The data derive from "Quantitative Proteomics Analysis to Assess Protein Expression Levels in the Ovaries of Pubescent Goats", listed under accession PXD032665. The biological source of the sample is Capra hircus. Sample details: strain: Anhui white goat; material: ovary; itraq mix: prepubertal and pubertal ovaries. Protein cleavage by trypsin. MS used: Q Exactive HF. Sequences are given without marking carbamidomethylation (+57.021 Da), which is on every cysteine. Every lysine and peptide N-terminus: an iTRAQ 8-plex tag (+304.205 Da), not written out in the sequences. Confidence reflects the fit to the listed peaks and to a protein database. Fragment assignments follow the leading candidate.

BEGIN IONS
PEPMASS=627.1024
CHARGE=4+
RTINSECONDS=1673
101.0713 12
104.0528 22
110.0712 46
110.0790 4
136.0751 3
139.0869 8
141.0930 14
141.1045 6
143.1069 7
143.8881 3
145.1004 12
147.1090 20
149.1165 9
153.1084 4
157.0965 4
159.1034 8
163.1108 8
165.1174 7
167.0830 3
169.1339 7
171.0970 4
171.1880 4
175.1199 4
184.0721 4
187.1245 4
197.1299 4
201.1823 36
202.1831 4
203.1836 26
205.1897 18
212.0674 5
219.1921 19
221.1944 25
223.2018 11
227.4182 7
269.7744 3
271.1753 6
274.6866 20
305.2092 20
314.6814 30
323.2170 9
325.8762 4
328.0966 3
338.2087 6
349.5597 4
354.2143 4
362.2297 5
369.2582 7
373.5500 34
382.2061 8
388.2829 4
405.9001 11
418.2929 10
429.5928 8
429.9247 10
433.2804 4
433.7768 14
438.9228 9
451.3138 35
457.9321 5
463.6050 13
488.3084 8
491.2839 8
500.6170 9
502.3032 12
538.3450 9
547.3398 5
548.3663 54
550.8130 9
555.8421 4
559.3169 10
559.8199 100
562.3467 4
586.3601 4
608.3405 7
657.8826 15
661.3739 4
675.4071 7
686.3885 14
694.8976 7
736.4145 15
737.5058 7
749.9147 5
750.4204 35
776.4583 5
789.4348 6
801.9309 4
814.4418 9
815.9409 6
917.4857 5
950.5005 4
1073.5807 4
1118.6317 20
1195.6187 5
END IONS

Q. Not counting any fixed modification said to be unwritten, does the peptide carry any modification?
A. No reportable modification.

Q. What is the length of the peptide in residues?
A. Residues: 14.

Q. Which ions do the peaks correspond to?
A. y1 +K = 451.3138; y2 +P = 548.3663; y2(2+) = 274.6866; y4 +NN = 776.4583; b1 +K = 737.5058; b1(2+) = 369.2582; b2(2+) +E = 433.7768; b3(2+) +H = 502.3032; b4 +D = 1118.6317; b4(2+) = 559.8199; b4(3+) = 373.5500; b5(2+) +P = 608.3405; b5(3+) = 405.9001; b6(2+) +V = 657.8826; b6(3+) = 438.9228; b7(2+) +G = 686.3885; b7(3+) = 457.9321; b8(2+) +Q = 750.4204; b8(3+) = 500.6170; b9(2+) +M = 815.9409; b4-H2O(2+) = 550.8130; VG internal = 157.0965; PVGQ internal = 382.2061; imm(Q) = 101.0713; imm(M) = 104.0528; imm(H) = 110.0712; tag ion = 305.2092

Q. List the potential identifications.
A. {"KEHDPVGQMVNNPK": 0.99}

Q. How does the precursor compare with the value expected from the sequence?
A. Calculated m/z: 627.1057; error: -5.3 ppm.

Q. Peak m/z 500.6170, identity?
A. The peak at m/z 500.6170 is the ion b8(3+), which here means the first 8 residues (KEHDPVGQ), charge 3+.

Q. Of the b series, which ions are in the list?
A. b1, b2, b3, b4, b5, b6, b7, b8 and b9.